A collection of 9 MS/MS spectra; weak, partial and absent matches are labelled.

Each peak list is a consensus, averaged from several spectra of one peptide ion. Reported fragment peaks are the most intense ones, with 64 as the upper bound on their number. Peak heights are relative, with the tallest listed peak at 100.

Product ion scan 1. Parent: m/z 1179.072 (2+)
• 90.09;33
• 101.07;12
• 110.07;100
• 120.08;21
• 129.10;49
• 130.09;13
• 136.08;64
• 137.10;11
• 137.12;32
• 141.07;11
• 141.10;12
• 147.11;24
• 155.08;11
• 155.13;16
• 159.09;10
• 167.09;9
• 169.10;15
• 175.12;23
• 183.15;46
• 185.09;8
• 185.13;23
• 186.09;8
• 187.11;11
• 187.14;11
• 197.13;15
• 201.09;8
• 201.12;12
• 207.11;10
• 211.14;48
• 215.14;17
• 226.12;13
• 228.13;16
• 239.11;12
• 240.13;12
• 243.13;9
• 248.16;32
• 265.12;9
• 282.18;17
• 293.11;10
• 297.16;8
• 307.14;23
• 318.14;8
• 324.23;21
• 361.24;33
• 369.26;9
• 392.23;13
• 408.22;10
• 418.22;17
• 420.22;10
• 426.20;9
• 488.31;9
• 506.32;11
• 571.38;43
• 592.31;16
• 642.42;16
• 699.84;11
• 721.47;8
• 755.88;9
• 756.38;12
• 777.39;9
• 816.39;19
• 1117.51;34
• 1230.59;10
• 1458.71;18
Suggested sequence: ISGYR(+10.01)NDVSDLIDYDDHTLK(+8.01)
Confidence in the match: highly likely
Could also be: none found
Explained peaks: 110.07 imm H | 136.08 imm Y | 137.12 y1-H2O | 155.13 y1 | 201.12 b2 | 240.13 b3-H2O | 369.26 y3 | 488.31 y4-H2O | 506.32 y4 | 816.39 b7 | 1117.51 b10 | 1230.59 b11 | 1458.71 b13

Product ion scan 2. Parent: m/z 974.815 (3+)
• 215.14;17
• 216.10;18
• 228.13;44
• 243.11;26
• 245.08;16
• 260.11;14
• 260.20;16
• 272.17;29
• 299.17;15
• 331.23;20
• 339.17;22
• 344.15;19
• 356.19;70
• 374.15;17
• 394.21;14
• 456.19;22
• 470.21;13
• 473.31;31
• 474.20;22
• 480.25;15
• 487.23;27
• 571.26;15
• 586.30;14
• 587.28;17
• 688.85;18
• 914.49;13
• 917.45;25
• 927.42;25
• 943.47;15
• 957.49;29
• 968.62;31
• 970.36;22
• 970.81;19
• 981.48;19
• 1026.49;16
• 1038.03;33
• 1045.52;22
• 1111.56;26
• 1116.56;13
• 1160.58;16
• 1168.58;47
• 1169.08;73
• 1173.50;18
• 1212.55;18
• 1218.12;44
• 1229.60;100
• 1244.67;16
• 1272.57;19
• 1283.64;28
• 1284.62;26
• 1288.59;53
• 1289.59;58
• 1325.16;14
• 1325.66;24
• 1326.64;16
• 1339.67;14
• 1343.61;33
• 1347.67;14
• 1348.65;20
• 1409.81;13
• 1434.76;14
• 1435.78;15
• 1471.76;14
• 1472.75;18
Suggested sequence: LNQMVN(+0.98)FLQSQFNKPSAEEQDAAALK
Confidence in the match: highly likely
Could also be: none found
Explained peaks: 216.10 int QS | 228.13 b2 | 243.11 int NQ | 260.11 int QM | 260.20 y2 | 331.23 y3 | 339.17 b3-NH3 | 356.19 b3 | 374.15 int NQM | 470.21 b4-NH3 | 473.31 y5 | 474.20 int QMVN(+0.98) | 487.23 b4 | 586.30 b5 | 917.45 y17(2+) | 943.47 b8-H2O | 981.48 y18(2+) | 1038.03 y19(2+) | 1045.52 y10 | 1111.56 y20(2+) | 1169.08 y21(2+) | 1229.60 y12

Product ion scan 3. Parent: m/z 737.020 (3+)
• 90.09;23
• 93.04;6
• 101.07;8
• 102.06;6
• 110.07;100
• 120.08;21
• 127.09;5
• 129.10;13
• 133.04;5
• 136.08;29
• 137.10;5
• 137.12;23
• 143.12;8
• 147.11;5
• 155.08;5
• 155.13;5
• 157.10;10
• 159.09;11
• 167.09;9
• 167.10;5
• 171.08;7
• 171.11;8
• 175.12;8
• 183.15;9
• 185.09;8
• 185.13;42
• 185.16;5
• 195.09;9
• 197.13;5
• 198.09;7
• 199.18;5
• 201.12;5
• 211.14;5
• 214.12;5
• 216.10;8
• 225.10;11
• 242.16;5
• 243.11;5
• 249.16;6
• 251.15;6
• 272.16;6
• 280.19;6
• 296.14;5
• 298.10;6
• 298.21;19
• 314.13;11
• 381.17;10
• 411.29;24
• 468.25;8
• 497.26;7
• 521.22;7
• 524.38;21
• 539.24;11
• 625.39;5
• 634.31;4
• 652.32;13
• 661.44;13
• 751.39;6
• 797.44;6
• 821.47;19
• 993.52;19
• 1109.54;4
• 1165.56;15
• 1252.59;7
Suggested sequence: WGHSAIVN(+0.98)TSGN(+0.98)GDC(+57.02)HIILR
Confidence in the match: about even
Could also be: WGHSAIVNTSGN(+0.98)GDC(+57.02)HIILR(+0.98) (less likely)
Localization is not certain.
Explained peaks (first sequence): 110.07 imm H | 133.04 imm C(cam) | 159.09 imm W | 175.12 y1 | 272.16 int SAI | 296.14 int HSA | 381.17 b3 | 521.22 b5-H2O | 539.24 b5 | 634.31 b6-H2O | 652.32 b6 | 751.39 b7

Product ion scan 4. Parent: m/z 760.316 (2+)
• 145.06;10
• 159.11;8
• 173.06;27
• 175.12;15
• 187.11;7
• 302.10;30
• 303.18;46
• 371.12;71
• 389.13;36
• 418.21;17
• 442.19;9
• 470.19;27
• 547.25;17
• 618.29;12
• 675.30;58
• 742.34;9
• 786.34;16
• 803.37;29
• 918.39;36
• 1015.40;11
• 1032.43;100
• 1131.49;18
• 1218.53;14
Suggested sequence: (+58.01)-GGESVNDQGAEDQR
Confidence in the match: almost certain
Could also be: none found
Explained peaks: 145.06 a2 | 159.11 int SV-CO | 173.06 b2 | 175.12 y1 | 187.11 int SV | 302.10 b3 | 303.18 y2 | 371.12 b4-H2O | 389.13 b4 | 418.21 y3 | 470.19 b5-H2O | 547.25 y4 | 618.29 y5 | 675.30 y6 | 786.34 y7-NH3 | 803.37 y7 | 918.39 y8 | 1015.40 y9-NH3 | 1032.43 y9 | 1131.49 y10 | 1218.53 y11

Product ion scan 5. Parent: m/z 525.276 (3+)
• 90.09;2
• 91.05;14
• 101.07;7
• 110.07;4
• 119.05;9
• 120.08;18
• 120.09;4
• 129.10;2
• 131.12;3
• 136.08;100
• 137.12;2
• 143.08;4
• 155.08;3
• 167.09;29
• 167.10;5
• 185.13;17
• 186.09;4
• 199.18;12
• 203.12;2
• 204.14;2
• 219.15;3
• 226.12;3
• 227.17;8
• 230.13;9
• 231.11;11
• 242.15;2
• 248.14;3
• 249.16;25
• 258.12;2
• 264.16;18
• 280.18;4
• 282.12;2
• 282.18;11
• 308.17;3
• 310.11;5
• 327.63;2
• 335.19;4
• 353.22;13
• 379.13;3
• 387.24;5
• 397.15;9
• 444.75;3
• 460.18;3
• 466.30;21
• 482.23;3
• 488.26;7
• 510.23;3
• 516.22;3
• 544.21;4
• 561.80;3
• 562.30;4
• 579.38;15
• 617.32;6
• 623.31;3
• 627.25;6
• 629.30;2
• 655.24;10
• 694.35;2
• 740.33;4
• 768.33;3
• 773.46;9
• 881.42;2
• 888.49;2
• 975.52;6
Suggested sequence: YIQFSDH(+57.02)IIAPR(+57.02)
Confidence in the match: less likely
Could also be: (+57.02)-YIQFSDHIIAPR(+57.02) (less likely); YIQFSD(+57.02)HIIAPR(+57.02) (less likely)
Localization is not certain.
Explained peaks (first sequence): 101.07 imm Q | 110.07 imm H | 120.08 imm F | 136.08 imm Y | 249.16 a2 | 282.18 int IAP | 379.13 int SDH(+57.02)-H2O | 397.15 int SDH(+57.02) | 510.23 int SDH(+57.02)I | 544.21 int FSDH(+57.02) | 623.31 b10(2+)

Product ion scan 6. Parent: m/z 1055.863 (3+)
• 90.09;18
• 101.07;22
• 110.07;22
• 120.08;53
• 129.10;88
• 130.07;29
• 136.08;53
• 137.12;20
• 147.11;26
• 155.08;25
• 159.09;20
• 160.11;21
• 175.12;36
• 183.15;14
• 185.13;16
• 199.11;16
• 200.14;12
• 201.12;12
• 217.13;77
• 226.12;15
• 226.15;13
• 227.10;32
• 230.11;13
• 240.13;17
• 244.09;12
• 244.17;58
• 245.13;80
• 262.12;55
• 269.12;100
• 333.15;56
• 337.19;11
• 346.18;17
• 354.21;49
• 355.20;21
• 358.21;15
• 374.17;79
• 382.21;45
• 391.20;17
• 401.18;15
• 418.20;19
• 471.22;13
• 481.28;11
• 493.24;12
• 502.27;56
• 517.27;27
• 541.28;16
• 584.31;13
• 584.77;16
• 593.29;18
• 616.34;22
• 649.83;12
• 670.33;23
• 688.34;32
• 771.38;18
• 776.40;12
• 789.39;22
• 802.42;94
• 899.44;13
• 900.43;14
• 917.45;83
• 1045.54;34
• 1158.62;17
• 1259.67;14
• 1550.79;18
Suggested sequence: FGEK(+43.01)WTQPGNIVTNGAYTLKDWVVNER
Confidence in the match: about even
Could also be: (+43.01)-FGEKWTQPGNIVTNGAYTLKDWVVNER (about even)
Localization is not certain.
Explained peaks (first sequence): 101.07 imm Q | 120.08 imm F | 136.08 imm Y | 159.09 imm W | 175.12 y1 | 269.12 int PGN | 382.21 int PGNI | 401.18 y3-NH3 | 418.20 y3 | 481.28 int PGNIV | 517.27 y4 | 616.34 y5 | 802.42 y6 | 899.44 y7-H2O | 900.43 y7-NH3 | 917.45 y7 | 1045.54 y8 | 1158.62 y9 | 1259.67 y10 | 1550.79 y13

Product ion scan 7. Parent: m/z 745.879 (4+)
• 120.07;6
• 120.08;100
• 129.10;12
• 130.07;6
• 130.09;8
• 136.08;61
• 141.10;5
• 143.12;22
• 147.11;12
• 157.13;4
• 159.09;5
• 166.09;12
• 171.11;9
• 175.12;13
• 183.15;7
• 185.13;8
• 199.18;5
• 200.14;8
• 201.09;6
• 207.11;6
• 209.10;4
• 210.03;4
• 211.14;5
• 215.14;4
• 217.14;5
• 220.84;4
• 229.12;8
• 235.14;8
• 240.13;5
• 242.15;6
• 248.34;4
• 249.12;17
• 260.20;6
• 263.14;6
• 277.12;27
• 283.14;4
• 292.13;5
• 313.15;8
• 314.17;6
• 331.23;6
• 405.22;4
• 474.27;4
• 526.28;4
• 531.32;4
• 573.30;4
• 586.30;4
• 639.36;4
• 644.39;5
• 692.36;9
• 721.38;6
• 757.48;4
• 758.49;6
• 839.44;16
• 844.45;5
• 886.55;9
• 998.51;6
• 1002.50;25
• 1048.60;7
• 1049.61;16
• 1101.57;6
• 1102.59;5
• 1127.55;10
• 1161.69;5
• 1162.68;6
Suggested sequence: GLSFGGSLIC(+57.02)PEATRYGLVYFTEAMLK
Confidence in the match: highly likely
Could also be: none found
Explained peaks: 120.08 imm F | 129.10 y1-H2O | 130.09 y1-NH3 | 136.08 imm Y | 143.12 a2 | 147.11 y1 | 171.11 b2 | 201.09 int EA | 235.14 int VY-CO | 240.13 b3-H2O | 249.12 int FT | 260.20 y2 | 263.14 int VY | 292.13 int SFG | 405.22 b4 | 573.30 y5-H2O | 692.36 y6 | 839.44 y7 | 1002.50 y8 | 1101.57 y9 | 1102.59 y9 M+1

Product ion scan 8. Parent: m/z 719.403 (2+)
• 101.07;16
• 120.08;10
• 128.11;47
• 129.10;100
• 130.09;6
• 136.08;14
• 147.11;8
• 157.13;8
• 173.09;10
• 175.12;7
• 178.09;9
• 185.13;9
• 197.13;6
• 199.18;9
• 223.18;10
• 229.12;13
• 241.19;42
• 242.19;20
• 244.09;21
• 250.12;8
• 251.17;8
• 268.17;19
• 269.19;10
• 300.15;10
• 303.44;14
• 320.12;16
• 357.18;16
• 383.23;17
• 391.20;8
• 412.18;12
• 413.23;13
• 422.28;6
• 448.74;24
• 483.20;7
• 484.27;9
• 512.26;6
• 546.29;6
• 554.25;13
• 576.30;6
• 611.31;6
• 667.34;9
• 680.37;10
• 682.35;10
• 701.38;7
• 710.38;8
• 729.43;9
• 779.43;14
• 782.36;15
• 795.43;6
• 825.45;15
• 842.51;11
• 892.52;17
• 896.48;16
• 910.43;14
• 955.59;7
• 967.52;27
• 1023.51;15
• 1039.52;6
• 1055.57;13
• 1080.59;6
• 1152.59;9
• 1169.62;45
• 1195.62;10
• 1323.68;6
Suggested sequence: (+42.01)-LINYLVEEFKK
Confidence in the match: almost certain
Could also be: none found
Explained peaks: 120.08 imm F | 128.11 a1 | 129.10 y1-H2O | 130.09 y1-NH3 | 136.08 imm Y | 147.11 y1 | 241.19 a2 | 251.17 b2-H2O | 269.19 b2 | 383.23 b3 | 391.20 int INY | 422.28 y3 | 546.29 b4 | 576.30 y9-H2O(2+) | 680.37 y5 | 779.43 y6 | 892.52 y7 | 1055.57 y8 | 1152.59 y9-NH3 | 1169.62 y9

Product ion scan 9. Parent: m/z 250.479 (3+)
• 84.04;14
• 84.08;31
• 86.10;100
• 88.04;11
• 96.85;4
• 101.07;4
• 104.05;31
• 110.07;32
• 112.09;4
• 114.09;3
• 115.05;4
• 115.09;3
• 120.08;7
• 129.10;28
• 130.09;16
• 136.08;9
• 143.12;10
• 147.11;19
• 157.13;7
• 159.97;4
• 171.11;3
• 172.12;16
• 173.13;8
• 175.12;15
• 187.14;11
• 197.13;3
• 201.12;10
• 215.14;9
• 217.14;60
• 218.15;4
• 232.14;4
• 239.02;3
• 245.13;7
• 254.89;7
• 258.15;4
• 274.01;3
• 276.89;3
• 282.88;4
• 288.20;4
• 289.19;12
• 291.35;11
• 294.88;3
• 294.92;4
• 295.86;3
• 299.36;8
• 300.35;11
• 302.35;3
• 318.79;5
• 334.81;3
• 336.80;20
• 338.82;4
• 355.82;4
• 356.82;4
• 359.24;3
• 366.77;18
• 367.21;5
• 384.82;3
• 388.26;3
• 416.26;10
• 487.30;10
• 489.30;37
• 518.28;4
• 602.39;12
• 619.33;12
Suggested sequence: M(+15.99)ITVAAK
Confidence in the match: almost certain
Could also be: none found
Explained peaks: 84.08 imm K-NH3 | 86.10 imm L/I | 104.05 imm M | 129.10 y1-H2O | 130.09 y1-NH3 | 147.11 y1 | 197.13 b2-CH4SO | 201.12 y2-NH3 | 218.15 y2 | 289.19 y3 | 388.26 y4 | 489.30 y5 | 602.39 y6

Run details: The sample derives from Escherichia coli. Acquired with HCD fragmentation.